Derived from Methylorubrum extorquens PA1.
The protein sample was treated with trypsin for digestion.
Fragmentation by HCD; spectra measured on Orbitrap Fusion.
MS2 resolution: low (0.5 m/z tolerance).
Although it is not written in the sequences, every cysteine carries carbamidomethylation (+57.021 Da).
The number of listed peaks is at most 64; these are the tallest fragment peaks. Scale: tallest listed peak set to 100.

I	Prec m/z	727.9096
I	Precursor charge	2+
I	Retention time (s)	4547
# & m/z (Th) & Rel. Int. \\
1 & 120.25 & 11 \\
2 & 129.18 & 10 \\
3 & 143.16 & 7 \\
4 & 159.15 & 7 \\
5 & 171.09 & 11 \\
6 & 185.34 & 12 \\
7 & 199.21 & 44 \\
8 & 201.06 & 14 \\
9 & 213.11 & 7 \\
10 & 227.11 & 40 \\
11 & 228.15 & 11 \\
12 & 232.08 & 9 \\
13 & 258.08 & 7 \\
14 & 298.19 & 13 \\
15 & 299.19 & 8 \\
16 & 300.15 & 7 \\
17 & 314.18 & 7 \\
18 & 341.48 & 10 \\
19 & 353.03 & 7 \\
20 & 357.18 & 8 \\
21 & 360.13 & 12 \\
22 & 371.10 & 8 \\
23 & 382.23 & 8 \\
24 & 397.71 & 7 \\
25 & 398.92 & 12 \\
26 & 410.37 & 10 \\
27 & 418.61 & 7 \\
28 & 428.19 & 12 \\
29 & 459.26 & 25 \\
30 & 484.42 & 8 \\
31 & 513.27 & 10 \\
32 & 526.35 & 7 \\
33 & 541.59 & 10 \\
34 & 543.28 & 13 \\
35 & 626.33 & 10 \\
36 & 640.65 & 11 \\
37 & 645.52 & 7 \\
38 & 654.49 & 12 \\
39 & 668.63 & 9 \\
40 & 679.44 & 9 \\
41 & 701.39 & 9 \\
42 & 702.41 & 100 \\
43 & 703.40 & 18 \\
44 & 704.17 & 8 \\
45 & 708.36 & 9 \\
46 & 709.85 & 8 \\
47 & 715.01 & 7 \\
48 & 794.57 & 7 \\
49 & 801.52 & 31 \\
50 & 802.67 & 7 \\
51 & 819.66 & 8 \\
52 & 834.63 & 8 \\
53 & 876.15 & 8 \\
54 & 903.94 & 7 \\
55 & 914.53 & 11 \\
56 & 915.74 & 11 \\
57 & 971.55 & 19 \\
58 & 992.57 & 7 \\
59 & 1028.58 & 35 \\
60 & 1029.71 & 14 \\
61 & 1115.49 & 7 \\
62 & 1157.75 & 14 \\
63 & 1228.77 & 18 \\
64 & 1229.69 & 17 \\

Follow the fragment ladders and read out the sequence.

The precursor's neutral mass is 1453.805 Da, given m/z 727.9096 and charge 2+.

Starting from water plus a proton (19.018), the y series reads from the C-terminus:
y2 232.08: +213.06 = a gap that fits G + R, or N + V (order open)
y3 360.13: +128.05 = K/Q
y4 459.26: +99.13 = V
y5 645.52: +186.26 = W
y6 702.41: +56.89 = G
y7 801.52: +99.11 = V
y8 914.53: +113.01 = L/I
y9 971.55: +57.02 = G
y10 1028.58: +57.03 = G
y11 1157.75: +129.17 = E
y12 1228.77: +71.02 = A
MH+ minus the last y ion: 226.04 = a gap that fits E + P, or L/I + L/I (order open)

The b series is read from the N-terminus and starts from a proton (1.007):
b2 227.11: +226.10 = a gap that fits E + P, or L/I + L/I (order open)
b3 298.19: +71.08 = A
b ion 484.42: +186.23 = a gap that fits W, or A + D, or E + G, or S + V (order open)
b ion 654.49: +170.07 = a gap that fits A + V, or G + L/I (order open)

These singly charged ions give only part of the sequence: (226.10 Da)AEGGLVGWV(K/Q)(213.06 Da). Leu and Ile weigh the same, so both are written L.

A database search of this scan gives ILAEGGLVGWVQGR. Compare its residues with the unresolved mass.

226.10: IL, 226.168 by calculation
213.06: GR, 213.123 by calculation
Total: 1453.804 Da calculated, 1453.805 Da from the precursor.

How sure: almost certain, 99%
Ion assignments: 159.15 [imm W], 199.21 [a2], 227.11 [b2], 232.08 [y2], 298.19 [b3], 360.13 [y3], 459.26 [y4], 484.42 [b5], 513.27 [a6], 645.52 [y5], 654.49 [b7], 702.41 [y6], 703.40 [y6 M+1], 801.52 [y7], 802.67 [y7 M+1], 914.53 [y8], 971.55 [y9], 1028.58 [y10], 1029.71 [y10 M+1], 1157.75 [y11], 1228.77 [y12], 1229.69 [y12 M+1]